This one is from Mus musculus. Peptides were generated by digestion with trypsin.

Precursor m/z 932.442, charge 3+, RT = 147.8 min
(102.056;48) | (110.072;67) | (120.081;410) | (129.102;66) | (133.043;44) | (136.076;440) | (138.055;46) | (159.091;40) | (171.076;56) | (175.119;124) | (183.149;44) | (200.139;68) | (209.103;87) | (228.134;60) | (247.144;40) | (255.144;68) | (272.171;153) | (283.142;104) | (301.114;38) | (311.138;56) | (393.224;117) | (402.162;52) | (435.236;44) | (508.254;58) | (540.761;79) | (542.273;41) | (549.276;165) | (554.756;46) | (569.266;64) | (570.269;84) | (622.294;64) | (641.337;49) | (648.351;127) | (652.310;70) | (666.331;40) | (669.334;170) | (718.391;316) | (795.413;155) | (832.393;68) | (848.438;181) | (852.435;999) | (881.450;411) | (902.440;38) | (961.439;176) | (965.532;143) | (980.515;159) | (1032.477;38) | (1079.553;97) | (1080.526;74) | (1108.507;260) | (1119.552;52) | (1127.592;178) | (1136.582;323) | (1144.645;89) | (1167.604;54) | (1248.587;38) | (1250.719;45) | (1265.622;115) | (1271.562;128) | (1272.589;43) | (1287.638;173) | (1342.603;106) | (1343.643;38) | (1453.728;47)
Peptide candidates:
* FGDIHVYEFYASTEGNIGFVNYPR	0.99
Modifications: none | Intensity explained: 63% | Bond coverage: 18 of 23 | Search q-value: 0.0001 | Observed mass: 2794.304 Da | Residues whose order the peaks leave open: F1-H5, S12-T13
Peak assignments:
ion	m/z
y7	852.435
Y immonium	136.076
F immonium	120.081
y10	1136.582
b9	1108.507
b8	961.439
b6	669.334
y4	549.276
y6	795.413
y2	272.171
y8	965.532
b10	1271.562
y5	648.351
y1	175.119
y11	1265.622
b11	1342.603
y9	1079.553
b5	570.269
int. NI-CO	200.139
y2-NH3	255.144
b7	832.393
H immonium	110.072
int. NI	228.134
y10-NH3	1119.552
int. TEGN	402.162
a6	641.337
E immonium	102.056
b9^2+	554.756
y3	435.236
a5	542.273
int. FV	247.144
int. EGN	301.114
y11-NH3	1248.587
Likely co-fragmented peptide: YFAGNLASGGAAGATSLC[Carbamidomethyl]FVYPLDFAR (3+), giving b2 311.138, y3 393.224, y4 508.254, y6 718.391, y7 881.450, y8 980.515, y9 1127.592